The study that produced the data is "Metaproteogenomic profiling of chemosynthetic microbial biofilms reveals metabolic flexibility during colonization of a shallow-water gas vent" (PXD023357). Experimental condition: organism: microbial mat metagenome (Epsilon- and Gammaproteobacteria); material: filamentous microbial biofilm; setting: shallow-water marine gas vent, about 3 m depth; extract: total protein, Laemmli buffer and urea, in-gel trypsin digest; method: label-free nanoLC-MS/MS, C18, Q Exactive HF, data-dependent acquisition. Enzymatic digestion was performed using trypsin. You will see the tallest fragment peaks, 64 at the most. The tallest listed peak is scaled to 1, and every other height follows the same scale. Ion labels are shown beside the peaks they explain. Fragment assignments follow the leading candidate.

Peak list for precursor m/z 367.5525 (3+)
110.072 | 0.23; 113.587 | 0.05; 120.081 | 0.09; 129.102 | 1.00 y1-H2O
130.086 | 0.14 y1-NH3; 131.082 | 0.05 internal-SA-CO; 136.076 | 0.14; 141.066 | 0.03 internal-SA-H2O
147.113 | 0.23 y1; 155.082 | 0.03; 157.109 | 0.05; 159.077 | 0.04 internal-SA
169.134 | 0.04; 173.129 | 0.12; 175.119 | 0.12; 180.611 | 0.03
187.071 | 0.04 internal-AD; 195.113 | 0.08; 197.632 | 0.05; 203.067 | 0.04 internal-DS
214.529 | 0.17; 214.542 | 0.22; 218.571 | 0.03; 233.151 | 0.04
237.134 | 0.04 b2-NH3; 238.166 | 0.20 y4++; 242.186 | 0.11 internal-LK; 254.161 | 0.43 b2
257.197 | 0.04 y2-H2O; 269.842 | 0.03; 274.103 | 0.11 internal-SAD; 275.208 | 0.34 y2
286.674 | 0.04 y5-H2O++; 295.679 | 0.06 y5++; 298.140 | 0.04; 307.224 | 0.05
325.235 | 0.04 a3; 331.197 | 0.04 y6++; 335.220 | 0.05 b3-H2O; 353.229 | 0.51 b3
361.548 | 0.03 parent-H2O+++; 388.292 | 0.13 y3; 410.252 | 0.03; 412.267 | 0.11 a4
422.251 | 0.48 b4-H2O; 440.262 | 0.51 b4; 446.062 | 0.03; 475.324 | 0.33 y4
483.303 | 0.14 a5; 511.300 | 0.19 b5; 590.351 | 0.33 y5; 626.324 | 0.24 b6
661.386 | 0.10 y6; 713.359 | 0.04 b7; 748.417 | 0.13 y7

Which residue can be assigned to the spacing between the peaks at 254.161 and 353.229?
Gap: 99.068 | Match: valine (V) | Residue mass: 99.068

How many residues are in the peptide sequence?
Number of residues: 10.

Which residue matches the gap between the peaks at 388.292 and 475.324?
The peaks are 87.032 apart, matching serine (S) with residue mass 87.032.

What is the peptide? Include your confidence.
RPVSADSLKK, near certain, 99%

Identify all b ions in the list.
b2, b3, b4, b5, b6 and b7.